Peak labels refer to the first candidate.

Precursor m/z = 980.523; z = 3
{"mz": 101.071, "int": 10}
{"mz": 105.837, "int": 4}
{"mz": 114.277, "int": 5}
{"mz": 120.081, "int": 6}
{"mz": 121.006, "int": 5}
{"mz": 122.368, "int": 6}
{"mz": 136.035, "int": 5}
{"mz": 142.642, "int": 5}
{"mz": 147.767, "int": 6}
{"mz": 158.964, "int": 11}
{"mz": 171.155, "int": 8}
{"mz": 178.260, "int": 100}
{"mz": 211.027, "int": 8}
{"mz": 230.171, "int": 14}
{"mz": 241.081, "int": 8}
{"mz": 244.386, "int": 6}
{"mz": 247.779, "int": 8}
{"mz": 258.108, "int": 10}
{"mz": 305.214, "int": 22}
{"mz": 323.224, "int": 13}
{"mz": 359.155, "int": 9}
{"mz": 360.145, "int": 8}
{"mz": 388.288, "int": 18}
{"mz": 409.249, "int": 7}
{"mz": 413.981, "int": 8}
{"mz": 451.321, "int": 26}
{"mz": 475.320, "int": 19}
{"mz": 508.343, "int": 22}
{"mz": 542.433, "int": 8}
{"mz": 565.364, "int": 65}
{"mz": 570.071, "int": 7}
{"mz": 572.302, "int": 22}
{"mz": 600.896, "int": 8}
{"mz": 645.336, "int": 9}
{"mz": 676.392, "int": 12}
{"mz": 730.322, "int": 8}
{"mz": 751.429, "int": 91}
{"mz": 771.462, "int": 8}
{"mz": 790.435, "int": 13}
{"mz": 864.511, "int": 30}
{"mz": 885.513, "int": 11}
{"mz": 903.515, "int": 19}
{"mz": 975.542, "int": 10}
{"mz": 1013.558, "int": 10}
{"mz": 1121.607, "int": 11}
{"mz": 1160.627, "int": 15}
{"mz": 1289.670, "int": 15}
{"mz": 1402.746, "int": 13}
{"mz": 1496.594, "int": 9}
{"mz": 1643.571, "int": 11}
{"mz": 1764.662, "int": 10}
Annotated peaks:
mz,ion
101.071,Q immonium
258.108,internal-QE
305.214,tag ion
359.155,internal-TEQ
451.321,y1
508.343,y2
565.364,y3
572.302,b7-NH3++
645.336,b8++
676.392,b3
751.429,y5
790.435,b4
864.511,y6
885.513,b5-H2O
903.515,b5
975.542,y7-NH3
1013.558,b6-H2O
1121.607,y8
1160.627,b7
1289.670,b8
1402.746,b9
First choice: ENK[+304.2071]NLQEEISDLTEQLGEGGK[+304.2071] (confidence 0.99)
Modified residues: a TMTpro tag on K3 and a TMTpro tag on K21 | Theoretical neutral mass: 2938.5381 Da | Matched intensity: 56% | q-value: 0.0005 | Taxon: Mus musculus | Observed mass: 2938.547 Da | Residues the ladder does not order: E1-K3, Q6-E7, S10-T13, E14-Q15, G17-E18

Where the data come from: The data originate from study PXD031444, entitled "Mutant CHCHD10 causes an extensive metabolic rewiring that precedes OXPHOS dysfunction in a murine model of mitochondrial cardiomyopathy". Organism: Mus musculus. Conditions of this sample: material: heart. Peptides were generated by digestion with trypsin. Which instrument and fragmentation? Orbitrap Fusion Lumos and HCD.